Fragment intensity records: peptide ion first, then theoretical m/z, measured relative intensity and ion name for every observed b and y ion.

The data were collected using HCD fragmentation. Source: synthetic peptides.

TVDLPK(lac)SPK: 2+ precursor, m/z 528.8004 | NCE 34
(856.4775,100) y7
(741.4505,28) y6
(628.3665,84) y5
(531.3137,5) y4
(526.2871,3) b5
(331.1976,22) y3
(316.1503,44) b3
(314.6869,5) y5++
(244.1656,14) y2
(201.1234,46) b2
(147.1128,12) y1

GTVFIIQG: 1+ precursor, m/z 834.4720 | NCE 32
(631.3813,5) b6
(518.2973,45) b5
(405.2133,100) b4
(317.1819,17) y3
(258.1448,41) b3
(204.0979,28) y2
(159.0764,3) b2

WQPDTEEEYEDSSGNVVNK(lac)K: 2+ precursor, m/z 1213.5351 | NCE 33
(1540.7125,48) y13
(1411.6699,56) y12
(1248.6067,61) y11
(1004.5371,66) y9
(917.5051,72) y8
(560.3402,100) y4
(461.2718,99) y3
(347.2289,99) y2
(315.1452,44) b2
(147.1128,24) y1

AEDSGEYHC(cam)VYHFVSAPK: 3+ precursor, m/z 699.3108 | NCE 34
(1507.7151,4) y12
(1448.5536,4) b12
(1344.6517,8) y11
(1311.4946,6) b11
(1207.5929,31) y10
(1148.4313,6) b10
(1049.3629,6) b9
(1047.5621,15) y9
(948.4938,9) y8
(948.4227,22) y16++
(890.9092,24) y15++
(798.3146,6) b13++
(785.4304,24) y7
(754.3612,14) y12++
(724.7804,6) b12++
(672.8295,27) y11++
(648.3715,20) y6
(604.3000,8) y10++
(501.3031,16) y5
(403.1460,3) b4
(402.2347,28) y4
(393.2189,9) y7++
(316.1139,25) b3
(315.2027,15) y3
(251.1552,3) y5++
(244.1656,100) y2
(201.0870,57) b2
(147.1128,30) y1

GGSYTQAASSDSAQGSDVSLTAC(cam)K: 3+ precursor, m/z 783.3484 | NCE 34
(1165.5518,16) y11
(1037.4932,100) y10
(1025.4170,6) b11
(980.4717,27) y9
(893.4397,25) y8
(778.4128,29) y7
(736.3260,13) b8
(679.3444,92) y6
(665.2889,9) b7
(594.2518,5) b6
(592.3123,22) y5
(479.2282,66) y4
(466.1932,9) b5
(378.1806,37) y3
(365.1456,6) b4
(307.1435,57) y2
(202.0822,8) b3
(147.1128,21) y1

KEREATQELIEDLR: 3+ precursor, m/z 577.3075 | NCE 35
(1085.5586,4) b9
(1015.5419,2) y8
(972.4745,13) b8
(887.4833,14) y7
(843.4319,6) b7
(801.4101,4) y13++
(758.4407,23) y6
(736.8888,2) y12++
(721.8597,2) b12++
(715.3734,6) b6
(645.3566,50) y5
(614.3256,5) b5
(599.8250,2) b10++
(543.2885,18) b4
(532.2725,40) y4
(486.7409,30) b8++
(422.2196,12) b7++
(403.2299,14) y3
(323.1819,3) y5++
(307.6665,2) b5++
(288.2030,100) y2
(175.1190,12) y1

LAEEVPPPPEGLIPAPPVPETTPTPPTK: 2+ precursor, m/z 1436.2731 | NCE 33
(1642.9050,9) y16
(1529.8210,75) y15
(1361.7311,47) y13
(1165.6357,100) y23++
(1117.1094,28) y22++
(1068.5830,53) y21++
(1068.5571,53) y10
(842.4618,8) y8
(736.3876,9) b7
(640.3665,16) y6
(443.2137,13) b4
(442.2660,63) y4
(314.1711,12) b3

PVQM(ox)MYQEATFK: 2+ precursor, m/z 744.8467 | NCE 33
(886.4305,58) y7
(723.3672,36) y6
(466.2660,30) y4
(395.2289,36) y3
(325.1870,100) b3
(294.1812,50) y2
(197.1284,98) b2
(147.1128,84) y1

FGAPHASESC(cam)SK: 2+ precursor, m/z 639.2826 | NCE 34
(1002.4309,35) y9
(905.3782,37) y8
(884.3897,5) b9
(768.3193,75) y7
(697.2821,38) y6
(610.2501,5) y5
(581.2831,11) b6
(565.7484,15) y11++
(537.2377,9) y10++
(510.2459,10) b5
(501.7191,100) y9++
(481.2075,15) y4
(453.1927,75) y8++
(394.1755,9) y3
(276.1343,11) b3
(234.1448,13) y2
(205.0972,46) b2
(147.1128,8) y1

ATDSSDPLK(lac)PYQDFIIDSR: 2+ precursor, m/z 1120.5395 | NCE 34
(1663.8690,12) y13
(1566.8163,1) y12
(1453.7322,10) y11
(1253.6161,100) y10
(1156.5634,3) y9
(993.5000,4) y8
(987.4630,5) b9
(865.4414,5) y7
(832.4381,1) y13++
(787.3469,6) b8
(750.4145,15) y6
(727.3698,2) y11++
(674.2628,1) b7
(627.3117,1) y10++
(603.3461,3) y5
(577.2100,5) b6
(490.2620,5) y4
(377.1779,7) y3
(375.1510,3) b4
(288.1190,2) b3
(262.1510,38) y2
(175.1190,7) y1
(173.0921,2) b2

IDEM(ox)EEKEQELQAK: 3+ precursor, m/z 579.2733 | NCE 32
(1277.5201,2) b10
(1231.6165,6) y10
(1102.5739,6) y9
(973.5313,10) y8
(845.4363,17) y7
(811.8643,100) y13++
(763.2814,1) b6
(759.8351,1) b12++
(754.3509,31) y12++
(716.3937,11) y6
(689.8296,22) y11++
(639.2637,2) b10++
(616.3119,8) y10++
(588.3351,13) y5
(551.7906,7) y9++
(505.1963,1) b4
(487.2693,7) y8++
(459.2926,16) y4
(358.1609,5) b3
(346.2085,11) y3
(229.1183,25) b2
(218.1499,23) y2
(147.1128,13) y1

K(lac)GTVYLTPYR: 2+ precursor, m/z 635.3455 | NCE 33
(1069.5676,40) y9
(1012.5462,34) y8
(911.4985,32) y7
(812.4301,100) y6
(649.3668,38) y5
(621.3243,2) b5
(536.2827,33) y4
(458.2609,4) b4
(435.2350,39) y3
(359.1925,44) b3
(338.1823,8) y2
(258.1448,36) b2
(175.1190,25) y1

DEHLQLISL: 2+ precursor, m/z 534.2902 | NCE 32
(936.4785,4) b8
(849.4465,19) b7
(736.3624,100) b6
(623.2784,91) b5
(495.2198,30) b4
(468.7429,4) b8++
(382.1357,30) b3
(368.6848,2) b6++
(332.2180,1) y3
(312.1428,5) b5++
(219.1339,94) y2
(132.1019,38) y1
(110.0706,4) immonium H

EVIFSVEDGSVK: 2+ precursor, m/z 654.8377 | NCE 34
(1080.5571,32) y10
(967.4731,95) y9
(820.4047,90) y8
(733.3727,32) y7
(634.3043,31) y6
(505.2617,19) y5
(390.2347,24) y4
(342.2024,12) b3
(333.2133,8) y3
(246.1812,7) y2
(229.1183,100) b2
(147.1128,32) y1